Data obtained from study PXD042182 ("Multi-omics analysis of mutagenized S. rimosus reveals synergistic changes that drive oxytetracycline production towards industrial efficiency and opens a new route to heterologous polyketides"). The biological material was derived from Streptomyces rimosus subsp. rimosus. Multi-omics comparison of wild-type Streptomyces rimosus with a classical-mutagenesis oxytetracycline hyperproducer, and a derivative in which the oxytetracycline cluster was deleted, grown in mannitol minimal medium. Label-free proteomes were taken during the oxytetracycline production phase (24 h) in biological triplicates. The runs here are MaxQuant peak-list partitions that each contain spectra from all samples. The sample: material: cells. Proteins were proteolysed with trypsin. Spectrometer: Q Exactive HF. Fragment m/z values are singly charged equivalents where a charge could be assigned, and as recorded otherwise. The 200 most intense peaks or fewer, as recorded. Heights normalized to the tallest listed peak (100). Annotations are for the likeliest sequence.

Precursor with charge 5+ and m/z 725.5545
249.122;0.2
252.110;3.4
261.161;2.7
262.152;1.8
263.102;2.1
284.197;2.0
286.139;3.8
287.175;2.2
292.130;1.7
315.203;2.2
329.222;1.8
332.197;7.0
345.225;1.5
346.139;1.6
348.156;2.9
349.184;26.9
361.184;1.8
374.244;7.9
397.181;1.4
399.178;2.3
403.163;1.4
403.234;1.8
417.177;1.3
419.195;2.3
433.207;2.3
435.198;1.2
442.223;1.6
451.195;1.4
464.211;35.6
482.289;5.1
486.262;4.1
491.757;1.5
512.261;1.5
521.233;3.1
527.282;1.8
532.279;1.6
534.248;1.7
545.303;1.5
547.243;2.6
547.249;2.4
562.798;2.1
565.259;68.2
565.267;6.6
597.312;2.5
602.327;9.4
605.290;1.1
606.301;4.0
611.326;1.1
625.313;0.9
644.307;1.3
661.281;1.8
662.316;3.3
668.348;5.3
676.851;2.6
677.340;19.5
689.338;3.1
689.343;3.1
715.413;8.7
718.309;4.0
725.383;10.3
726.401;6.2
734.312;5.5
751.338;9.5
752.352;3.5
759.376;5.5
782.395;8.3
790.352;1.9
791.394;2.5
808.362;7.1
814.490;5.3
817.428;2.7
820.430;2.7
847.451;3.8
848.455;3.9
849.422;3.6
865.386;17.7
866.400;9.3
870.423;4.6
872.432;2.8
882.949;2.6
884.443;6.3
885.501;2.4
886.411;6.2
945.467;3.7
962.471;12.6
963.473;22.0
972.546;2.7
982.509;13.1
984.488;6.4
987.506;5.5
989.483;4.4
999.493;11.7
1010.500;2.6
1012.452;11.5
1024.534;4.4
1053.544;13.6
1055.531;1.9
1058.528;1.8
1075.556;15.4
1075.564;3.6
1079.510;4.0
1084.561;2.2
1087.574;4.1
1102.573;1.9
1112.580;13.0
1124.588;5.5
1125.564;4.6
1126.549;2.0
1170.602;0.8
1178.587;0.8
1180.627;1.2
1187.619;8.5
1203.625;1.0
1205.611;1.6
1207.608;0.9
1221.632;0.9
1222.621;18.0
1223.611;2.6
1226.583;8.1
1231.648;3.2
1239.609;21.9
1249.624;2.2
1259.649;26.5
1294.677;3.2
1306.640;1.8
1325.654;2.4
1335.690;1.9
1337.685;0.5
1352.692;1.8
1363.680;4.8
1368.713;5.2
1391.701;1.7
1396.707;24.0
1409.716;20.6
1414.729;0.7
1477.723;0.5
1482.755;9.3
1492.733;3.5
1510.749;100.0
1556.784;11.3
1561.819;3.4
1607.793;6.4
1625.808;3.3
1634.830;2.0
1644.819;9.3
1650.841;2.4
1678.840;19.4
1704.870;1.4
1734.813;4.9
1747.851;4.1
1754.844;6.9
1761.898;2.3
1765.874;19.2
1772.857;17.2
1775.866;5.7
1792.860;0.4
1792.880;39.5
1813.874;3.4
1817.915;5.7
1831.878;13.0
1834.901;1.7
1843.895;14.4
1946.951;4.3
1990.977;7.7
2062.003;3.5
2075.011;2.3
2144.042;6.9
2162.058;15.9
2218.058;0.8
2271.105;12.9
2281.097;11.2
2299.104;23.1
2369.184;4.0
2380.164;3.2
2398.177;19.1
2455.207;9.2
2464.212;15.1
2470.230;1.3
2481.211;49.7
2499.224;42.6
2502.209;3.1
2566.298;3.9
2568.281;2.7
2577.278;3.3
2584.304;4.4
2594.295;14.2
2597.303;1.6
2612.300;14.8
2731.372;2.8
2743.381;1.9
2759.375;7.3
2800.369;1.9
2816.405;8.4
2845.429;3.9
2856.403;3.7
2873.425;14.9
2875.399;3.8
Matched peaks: y2 +SR at 262.152, y3 +S at 349.184, y4 +D at 464.211, y5 +T at 565.259, y6 +W at 751.338, y7 +G at 808.362, y8 +G at 865.386, y9 +F at 1012.452, y11 +TL at 1226.583, y12 +V at 1325.654, y17 at 1734.813, y18 +P at 1831.878, b8 at 886.411, b9 +L at 999.493, b10 +L at 1112.580, b11 +F at 1259.649, b12 +H at 1396.707, b13 +N at 1510.749, b14 +P at 1607.793, b15 +A at 1678.840, b16 +N at 1792.880, b17++ +P at 945.467, b18 +G at 1946.951, b20 +AG at 2075.011, b21 +S at 2162.058, b22 +H at 2299.104, b23 +V at 2398.177, b24 +T at 2499.224, b25 +L at 2612.300, b26 +F at 2759.375, b27 +G at 2816.405, b28 +G at 2873.425, y5-H2O at 547.249, y6-NH3 at 734.312, y7-H2O at 790.352, y18-H2O at 1813.874, b8-NH3++ at 435.198, b16-NH3 at 1775.866, b21-H2O at 2144.042, b22-H2O at 2281.097, b23-H2O at 2380.164, b24-H2O at 2481.211, b25-H2O at 2594.295, b28-NH3 at 2856.403, a11 at 1231.648, a12 at 1368.713, a13 at 1482.755, a15 at 1650.841, a22 at 2271.105, a25 at 2584.304, a26 at 2731.372, a28 at 2845.429, int HN at 252.110, int LF at 261.161, int LLF at 374.244, int NPAN at 397.181, int FHN at 399.178, int WTD at 403.163, int LFHN at 512.261
Candidate sequences:
* SELRPGDMLLFHNPANPGAGSHVTLFGGWTDSSR: very high
PTMs: none
Monoisotopic mass: 3622.7375 Da
Precursor mass error: -0.4 ppm
Intensity explained: 55%
Precursor neutral mass: 3622.736 Da